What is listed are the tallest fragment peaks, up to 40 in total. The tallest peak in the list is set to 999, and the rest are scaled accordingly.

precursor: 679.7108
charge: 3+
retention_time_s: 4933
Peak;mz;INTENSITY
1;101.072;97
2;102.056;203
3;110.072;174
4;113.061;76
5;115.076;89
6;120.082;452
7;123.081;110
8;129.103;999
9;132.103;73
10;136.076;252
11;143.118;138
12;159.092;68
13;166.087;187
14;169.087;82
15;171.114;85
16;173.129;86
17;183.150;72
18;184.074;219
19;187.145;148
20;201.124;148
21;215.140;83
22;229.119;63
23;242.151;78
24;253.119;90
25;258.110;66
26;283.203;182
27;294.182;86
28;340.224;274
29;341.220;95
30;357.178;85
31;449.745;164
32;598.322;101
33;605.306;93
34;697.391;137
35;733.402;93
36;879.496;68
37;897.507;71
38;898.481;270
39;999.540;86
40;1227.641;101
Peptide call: [+42.0106]-AKVEQVLSLEPQHELKF [secure]
Molecular formula: C93H149N23O28; Mass error: +8.0 ppm; Bonds covered: 9 of 16; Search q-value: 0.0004; Protein's organism: Mus musculus; Measured neutral mass: 2036.111 Da; Order not shown by the fragments: A1-K2, E4-Q5, L9-E10, P11-L15
Annotation: 101.072 (imm. Q), 102.056 (imm. E), 110.072 (imm. H), 120.082 (imm. F), 166.087 (y1), 171.114 (b3++), 242.151 (b2), 294.182 (y2), 341.220 (b3), 357.178 (internal VEQ), 449.745 (y7++), 598.322 (b5), 605.306 (internal PQHEL), 697.391 (b6), 733.402 (internal PQHELK), 879.496 (b8-H2O), 897.507 (b8), 898.481 (y7), 1227.641 (y10)

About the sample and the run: Organism(s): Mus musculus. The peptides under study were measured in the absence of a protease digestion step. The experiment used HCD for fragmentation.